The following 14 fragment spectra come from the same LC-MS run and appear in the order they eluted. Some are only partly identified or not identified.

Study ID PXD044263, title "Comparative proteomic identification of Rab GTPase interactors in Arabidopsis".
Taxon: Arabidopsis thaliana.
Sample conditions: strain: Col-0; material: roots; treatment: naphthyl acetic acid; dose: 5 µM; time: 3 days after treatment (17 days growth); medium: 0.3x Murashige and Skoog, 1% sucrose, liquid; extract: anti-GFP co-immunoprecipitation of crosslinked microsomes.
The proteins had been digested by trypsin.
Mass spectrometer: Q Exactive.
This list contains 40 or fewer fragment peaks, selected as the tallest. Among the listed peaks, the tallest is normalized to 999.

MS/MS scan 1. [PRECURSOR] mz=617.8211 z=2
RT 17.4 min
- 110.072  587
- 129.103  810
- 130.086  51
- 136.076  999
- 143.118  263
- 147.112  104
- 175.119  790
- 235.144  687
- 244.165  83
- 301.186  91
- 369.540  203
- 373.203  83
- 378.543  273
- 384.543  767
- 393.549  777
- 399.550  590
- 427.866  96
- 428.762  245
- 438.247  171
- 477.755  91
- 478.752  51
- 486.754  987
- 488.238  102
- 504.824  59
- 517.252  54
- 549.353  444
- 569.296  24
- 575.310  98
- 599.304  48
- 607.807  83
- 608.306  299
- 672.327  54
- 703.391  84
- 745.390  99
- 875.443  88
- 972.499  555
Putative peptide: VYPGDKHHGPK
Certainty: 99%
Runners-up: none close
Precursor mass error: +1.8 ppm
Intensity explained: 50%
Bonds covered: 8 of 10
Identified fragments:
110.072	immonium H
129.103	y1-H2O
130.086	y1-NH3
136.076	immonium Y
147.112	y1
235.144	a2
244.165	y2
301.186	y3
438.247	y4
477.755	y9-H2O++
486.754	y9++
575.310	y5
703.391	y6
875.443	y8
972.499	y9

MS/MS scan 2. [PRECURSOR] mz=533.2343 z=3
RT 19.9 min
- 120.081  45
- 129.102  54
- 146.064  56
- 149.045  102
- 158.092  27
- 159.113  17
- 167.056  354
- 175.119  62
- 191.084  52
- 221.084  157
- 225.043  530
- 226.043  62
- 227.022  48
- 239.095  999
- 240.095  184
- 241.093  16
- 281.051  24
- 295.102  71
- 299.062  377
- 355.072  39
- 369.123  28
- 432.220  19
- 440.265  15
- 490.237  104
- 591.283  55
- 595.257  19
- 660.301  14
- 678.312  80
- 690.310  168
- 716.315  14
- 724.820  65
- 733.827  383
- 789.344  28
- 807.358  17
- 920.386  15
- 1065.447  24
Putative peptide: MSGTREEESTGNSGR
Certainty: 99%
Runners-up: none close
Precursor mass error: +0.8 ppm
Intensity explained: 25%
Bonds covered: 8 of 14
Identified fragments:
158.092	y1-NH3
175.119	y1
191.084	a2
490.237	y5
591.283	y6
660.301	y7-H2O
678.312	y7
690.310	y13++
724.820	y14-H2O++
733.827	y14++
789.344	y8-H2O
807.358	y8
920.386	b8
1065.447	y10

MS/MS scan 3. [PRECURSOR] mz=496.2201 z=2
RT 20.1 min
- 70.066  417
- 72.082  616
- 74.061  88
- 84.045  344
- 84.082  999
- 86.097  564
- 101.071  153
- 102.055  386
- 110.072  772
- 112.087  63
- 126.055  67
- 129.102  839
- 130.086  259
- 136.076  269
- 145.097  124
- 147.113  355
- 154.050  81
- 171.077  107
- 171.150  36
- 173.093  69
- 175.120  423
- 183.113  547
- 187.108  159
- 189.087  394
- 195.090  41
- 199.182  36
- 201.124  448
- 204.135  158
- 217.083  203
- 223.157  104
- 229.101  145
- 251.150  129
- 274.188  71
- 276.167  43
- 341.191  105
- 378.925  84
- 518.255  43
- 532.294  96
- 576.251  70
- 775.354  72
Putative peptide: SEQEDEVR
Certainty: 55%
Runners-up: something else, probability 45%
Identified fragments:
72.082	immonium V
84.045	immonium E-H2O
101.071	immonium Q
102.055	immonium E
112.087	immonium R-NH3
175.120	y1
189.087	a2
217.083	b2
274.188	y2
518.255	y4
775.354	y6

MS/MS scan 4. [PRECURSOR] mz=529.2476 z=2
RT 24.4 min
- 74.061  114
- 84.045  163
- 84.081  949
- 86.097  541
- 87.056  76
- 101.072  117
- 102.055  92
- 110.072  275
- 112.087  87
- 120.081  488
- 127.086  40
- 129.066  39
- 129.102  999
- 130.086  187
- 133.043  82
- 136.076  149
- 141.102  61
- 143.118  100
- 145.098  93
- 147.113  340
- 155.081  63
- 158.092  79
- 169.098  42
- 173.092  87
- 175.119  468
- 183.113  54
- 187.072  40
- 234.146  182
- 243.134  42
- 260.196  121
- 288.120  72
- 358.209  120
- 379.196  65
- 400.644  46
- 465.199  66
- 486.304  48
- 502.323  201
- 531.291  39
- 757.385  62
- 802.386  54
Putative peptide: no reliable match

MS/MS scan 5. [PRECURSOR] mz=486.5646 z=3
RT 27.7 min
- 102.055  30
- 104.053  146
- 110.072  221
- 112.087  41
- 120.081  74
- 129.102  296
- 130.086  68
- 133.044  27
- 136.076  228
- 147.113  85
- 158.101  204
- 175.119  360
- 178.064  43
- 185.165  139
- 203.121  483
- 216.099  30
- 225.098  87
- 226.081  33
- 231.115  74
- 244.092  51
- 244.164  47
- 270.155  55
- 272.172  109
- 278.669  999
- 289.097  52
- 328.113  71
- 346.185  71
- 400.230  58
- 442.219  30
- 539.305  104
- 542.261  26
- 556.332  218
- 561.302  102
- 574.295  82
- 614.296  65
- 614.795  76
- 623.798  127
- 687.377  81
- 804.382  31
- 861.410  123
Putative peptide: MVENTPDDPRQR
Certainty: 90%
Runners-up: none close
Precursor mass error: -0.6 ppm
Intensity explained: 55%
Bonds covered: 4 of 11
Identified fragments:
102.055	immonium E
104.053	immonium M
112.087	immonium R-NH3
175.119	y1
203.121	a2
216.099	NT internal
226.081	EN-H2O internal
231.115	b2
244.092	EN internal
270.155	y4-NH3++
278.669	y4++
328.113	PDD internal
442.219	y7++
539.305	y4-NH3
556.332	y4
614.296	y10++
614.795	y10++ iso1

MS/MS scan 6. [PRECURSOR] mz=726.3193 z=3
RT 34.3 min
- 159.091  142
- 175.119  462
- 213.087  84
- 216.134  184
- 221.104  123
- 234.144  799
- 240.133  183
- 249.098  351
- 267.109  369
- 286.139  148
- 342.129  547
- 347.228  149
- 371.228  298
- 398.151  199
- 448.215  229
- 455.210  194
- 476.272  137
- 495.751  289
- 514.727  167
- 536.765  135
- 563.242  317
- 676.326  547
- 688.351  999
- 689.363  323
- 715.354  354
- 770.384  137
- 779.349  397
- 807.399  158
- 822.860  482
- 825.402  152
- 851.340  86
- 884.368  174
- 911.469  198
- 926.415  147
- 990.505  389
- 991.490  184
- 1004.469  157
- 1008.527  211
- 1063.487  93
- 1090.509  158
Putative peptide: LKEHMQYC(+57.02)M(+15.99)DHPDEISK
Certainty: 55%
Runners-up: LKEHM(+15.99)QYC(+57.02)MDHPDEISK, probability 30%
Positional isomers that this scan does not fully resolve.
Identified fragments, taking the likeliest candidate:
216.134	y2-H2O
234.144	y2
342.129	PDE internal
347.228	y3
371.228	b3
398.151	EHM internal
455.210	PDEI internal
476.272	y4
688.351	y6
807.399	y7-H2O
825.402	y7
851.340	b13++

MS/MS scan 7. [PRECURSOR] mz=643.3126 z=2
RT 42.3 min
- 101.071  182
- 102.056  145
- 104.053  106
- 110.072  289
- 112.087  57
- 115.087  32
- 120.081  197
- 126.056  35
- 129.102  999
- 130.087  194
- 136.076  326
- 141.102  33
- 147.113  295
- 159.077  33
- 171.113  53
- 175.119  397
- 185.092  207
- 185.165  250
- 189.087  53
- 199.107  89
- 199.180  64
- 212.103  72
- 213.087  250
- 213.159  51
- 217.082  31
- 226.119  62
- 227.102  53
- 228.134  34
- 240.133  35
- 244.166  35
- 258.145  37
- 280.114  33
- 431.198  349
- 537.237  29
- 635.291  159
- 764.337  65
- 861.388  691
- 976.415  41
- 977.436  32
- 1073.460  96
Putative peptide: VLPDPENC(+57.02)VSR
Certainty: 95%
Runners-up: none close
Precursor mass error: -2.0 ppm
Intensity explained: 38%
Bonds covered: 6 of 10
Identified fragments:
102.056	immonium E
112.087	immonium R-NH3
175.119	y1
185.165	a2
213.159	b2
431.198	y7++
537.237	y9++
635.291	y5
764.337	y6
861.388	y7
976.415	y8
1073.460	y9

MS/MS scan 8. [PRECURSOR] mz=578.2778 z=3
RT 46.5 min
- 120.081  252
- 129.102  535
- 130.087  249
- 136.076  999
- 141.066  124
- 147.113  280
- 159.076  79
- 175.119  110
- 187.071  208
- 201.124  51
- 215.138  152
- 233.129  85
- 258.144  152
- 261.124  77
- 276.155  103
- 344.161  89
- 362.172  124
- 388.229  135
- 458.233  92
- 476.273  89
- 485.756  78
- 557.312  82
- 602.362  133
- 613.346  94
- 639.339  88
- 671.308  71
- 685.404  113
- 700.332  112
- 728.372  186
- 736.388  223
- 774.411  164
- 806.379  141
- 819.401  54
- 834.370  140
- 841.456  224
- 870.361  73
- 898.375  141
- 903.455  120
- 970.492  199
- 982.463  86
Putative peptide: VDNGREYYPYTVEK
Certainty: 99%
Runners-up: none close
Precursor mass error: +0.7 ppm
Intensity explained: 50%
Bonds covered: 7 of 13
Source protein: Outer envelope pore protein 16-3, chloroplastic/mitochondrial (OEP163, O48528)
Identified fragments:
129.102	y1-H2O
130.087	y1-NH3
136.076	immonium Y
147.113	y1
258.144	y2-H2O
276.155	y2
344.161	PYT-H2O internal
362.172	PYT internal
476.273	y4
639.339	y5
671.308	b6
736.388	y6
806.379	a7
834.370	b7
Probably mixed in: TRAEVKFEGDTLVNR, charge 3, m/z 578.98; its peaks: y1 175.119, y3 388.229, b4 458.233, y5 602.362, b6 685.404, y7 774.411, y8 903.455

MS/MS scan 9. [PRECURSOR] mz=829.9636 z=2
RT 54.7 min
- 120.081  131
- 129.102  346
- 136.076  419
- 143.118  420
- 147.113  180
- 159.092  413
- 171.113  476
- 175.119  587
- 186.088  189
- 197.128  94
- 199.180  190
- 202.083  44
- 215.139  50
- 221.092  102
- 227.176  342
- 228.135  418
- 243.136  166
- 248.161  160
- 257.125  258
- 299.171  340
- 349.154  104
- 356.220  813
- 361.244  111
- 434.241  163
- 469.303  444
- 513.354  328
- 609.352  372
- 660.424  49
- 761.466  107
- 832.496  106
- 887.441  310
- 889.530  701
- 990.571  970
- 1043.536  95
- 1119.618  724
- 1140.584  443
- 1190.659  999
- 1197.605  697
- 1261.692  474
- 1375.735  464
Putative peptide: AVINAAETGATFPLKR
Certainty: 99%
Runners-up: none close
Precursor mass error: -1.5 ppm
Intensity explained: 56%
Bonds covered: 12 of 15
Identified fragments:
120.081	immonium F
143.118	a2
171.113	b2
175.119	y1
186.088	NA internal
228.135	IN internal
257.125	NAA internal
299.171	INA internal
513.354	y4
660.424	y5
761.466	y6
832.496	y7
889.530	y8
990.571	y9
1119.618	y10
1190.659	y11
1261.692	y12
1375.735	y13

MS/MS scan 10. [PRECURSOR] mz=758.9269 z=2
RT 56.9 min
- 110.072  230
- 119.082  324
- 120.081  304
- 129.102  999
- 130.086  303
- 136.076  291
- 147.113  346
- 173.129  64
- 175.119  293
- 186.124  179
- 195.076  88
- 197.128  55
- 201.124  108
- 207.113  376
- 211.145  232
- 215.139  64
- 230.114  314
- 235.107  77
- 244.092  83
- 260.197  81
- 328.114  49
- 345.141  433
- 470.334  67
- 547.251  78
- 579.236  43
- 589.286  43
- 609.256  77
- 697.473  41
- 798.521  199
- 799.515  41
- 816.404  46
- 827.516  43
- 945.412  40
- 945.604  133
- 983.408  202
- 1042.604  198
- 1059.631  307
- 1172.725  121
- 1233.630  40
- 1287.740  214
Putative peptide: TQDLNFTARPLLK
Certainty: 99%
Runners-up: none close
Precursor mass error: -1.1 ppm
Intensity explained: 59%
Bonds covered: 8 of 12
Identified fragments:
120.081	immonium F
129.102	y1-H2O
130.086	y1-NH3
147.113	y1
211.145	PL internal
230.114	b2
244.092	QD internal
260.197	y2
328.114	b3-NH3
345.141	b3
470.334	y4
697.473	y6
798.521	y7
1042.604	y9-NH3
1059.631	y9
1172.725	y10
1287.740	y11

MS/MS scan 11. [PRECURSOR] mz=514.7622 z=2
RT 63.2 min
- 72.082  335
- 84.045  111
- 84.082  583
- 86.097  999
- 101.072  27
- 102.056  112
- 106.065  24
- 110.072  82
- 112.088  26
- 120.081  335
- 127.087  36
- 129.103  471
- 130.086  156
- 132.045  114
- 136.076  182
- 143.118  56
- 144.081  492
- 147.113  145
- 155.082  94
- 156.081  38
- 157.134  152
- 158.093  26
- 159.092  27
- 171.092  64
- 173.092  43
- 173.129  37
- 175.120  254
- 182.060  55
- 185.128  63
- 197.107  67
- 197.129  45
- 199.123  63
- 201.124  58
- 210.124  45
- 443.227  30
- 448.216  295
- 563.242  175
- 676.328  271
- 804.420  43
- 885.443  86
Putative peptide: unidentified

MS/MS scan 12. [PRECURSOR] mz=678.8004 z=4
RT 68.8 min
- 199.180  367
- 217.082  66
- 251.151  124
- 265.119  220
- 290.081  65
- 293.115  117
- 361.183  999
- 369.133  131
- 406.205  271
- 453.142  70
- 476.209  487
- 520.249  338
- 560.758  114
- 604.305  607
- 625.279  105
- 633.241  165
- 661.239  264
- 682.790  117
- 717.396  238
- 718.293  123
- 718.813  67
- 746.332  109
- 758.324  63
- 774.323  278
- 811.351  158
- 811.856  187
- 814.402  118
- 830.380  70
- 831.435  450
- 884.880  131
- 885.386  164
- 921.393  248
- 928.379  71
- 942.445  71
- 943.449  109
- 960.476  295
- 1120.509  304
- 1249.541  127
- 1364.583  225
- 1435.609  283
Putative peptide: AVYEC(+57.02)AHLFWADEC(+57.02)ENLKDGER
Certainty: 99%
Runners-up: none close
Precursor mass error: -0.7 ppm
Intensity explained: 71%
Bonds covered: 12 of 21
Identified fragments:
251.151	HL internal
265.119	YE-CO internal
290.081	EC(+57.02) internal
293.115	YE internal
361.183	y3
369.133	C(+57.02)AH internal
453.142	YEC(+57.02) internal
476.209	y4
560.758	y9++
604.305	y5
625.279	y10++
682.790	y11++
717.396	y6
746.332	b18+++
811.351	y13++
811.856	y13++ iso1
814.402	y7-NH3
831.435	y7
884.880	y14++
885.386	y14++ iso1
943.449	y8-NH3
960.476	y8
1120.509	y9
1249.541	y10
1364.583	y11
1435.609	y12

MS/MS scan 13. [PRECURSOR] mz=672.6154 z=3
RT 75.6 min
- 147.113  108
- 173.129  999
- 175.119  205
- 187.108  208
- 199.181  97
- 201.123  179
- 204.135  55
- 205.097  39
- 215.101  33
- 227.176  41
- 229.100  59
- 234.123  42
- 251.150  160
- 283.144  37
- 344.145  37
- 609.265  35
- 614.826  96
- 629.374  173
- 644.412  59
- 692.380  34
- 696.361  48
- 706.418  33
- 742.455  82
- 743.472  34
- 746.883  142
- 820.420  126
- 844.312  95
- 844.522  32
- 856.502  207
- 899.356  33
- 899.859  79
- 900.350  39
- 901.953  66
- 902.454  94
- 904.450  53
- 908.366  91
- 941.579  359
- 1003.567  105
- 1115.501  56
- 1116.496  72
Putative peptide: unidentified

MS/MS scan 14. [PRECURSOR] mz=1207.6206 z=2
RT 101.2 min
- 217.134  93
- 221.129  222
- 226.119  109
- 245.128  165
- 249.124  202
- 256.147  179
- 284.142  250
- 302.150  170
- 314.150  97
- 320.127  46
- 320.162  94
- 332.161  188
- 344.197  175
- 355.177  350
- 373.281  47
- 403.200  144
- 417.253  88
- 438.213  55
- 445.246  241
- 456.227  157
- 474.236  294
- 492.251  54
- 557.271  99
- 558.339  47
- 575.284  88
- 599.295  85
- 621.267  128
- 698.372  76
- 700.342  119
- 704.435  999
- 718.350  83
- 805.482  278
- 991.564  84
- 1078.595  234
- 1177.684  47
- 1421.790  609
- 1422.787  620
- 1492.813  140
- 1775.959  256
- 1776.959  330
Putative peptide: TFATAM(+15.99)PWAPFVSWTPSFLLK
Certainty: 99%
Runners-up: none close
Precursor mass error: +3.6 ppm
Intensity explained: 90%
Bonds covered: 11 of 20
Identified fragments:
217.134	PF-CO internal
221.129	a2
245.128	PF internal
249.124	b2
256.147	PW-CO internal
284.142	PW internal
302.150	b3-H2O
314.150	PSF-H2O internal
320.127	TAM(+15.99) internal
320.162	b3
332.161	PSF internal
344.197	PFV internal
355.177	PWA internal
373.281	y3
403.200	b4-H2O
445.246	PSFL internal
474.236	b5-H2O
492.251	b5
575.284	b6-CH4SO
599.295	PWAPF internal
621.267	b6-H2O
698.372	PWAPFV internal
704.435	y6
805.482	y7
991.564	y8
1078.595	y9
1421.790	y12
1422.787	y12 iso1
1492.813	y13
1775.959	y15
1776.959	y15 iso1